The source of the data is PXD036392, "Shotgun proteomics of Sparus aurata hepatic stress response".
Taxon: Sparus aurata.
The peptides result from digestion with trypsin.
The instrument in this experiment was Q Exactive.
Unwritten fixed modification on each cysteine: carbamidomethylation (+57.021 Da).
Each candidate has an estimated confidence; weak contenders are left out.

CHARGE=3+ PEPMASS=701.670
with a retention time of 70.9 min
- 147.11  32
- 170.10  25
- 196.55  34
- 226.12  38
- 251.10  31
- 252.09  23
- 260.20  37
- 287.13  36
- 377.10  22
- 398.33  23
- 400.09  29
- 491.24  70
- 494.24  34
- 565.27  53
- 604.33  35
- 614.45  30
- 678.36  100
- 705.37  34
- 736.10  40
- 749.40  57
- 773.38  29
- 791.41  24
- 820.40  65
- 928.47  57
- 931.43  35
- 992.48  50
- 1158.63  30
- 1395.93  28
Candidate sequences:
- NIHEALAQDYQDTLSQEK (99%)
PTMs: none
Formula: C89H139N25O34
Calculated monoisotopic mass: 2101.9916 Da
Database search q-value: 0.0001
Protein match: IQ motif containing GTPase activating protein 2 (IQGAP2, A0A671TM12)
Taxon: Sparus aurata
Measured neutral mass: 2101.988 Da
Order taken from the database: N1-E4, Q8-D9, Y10-Q11, S15-E17
Ions assigned: b6 (678.36); y4 (491.24); y7 (820.40); b7 (749.40); b5 (565.27); b9 (992.48); y5 (604.33); y8-NH3 (931.43); y6 (705.37); b4 (494.24); y1 (147.11)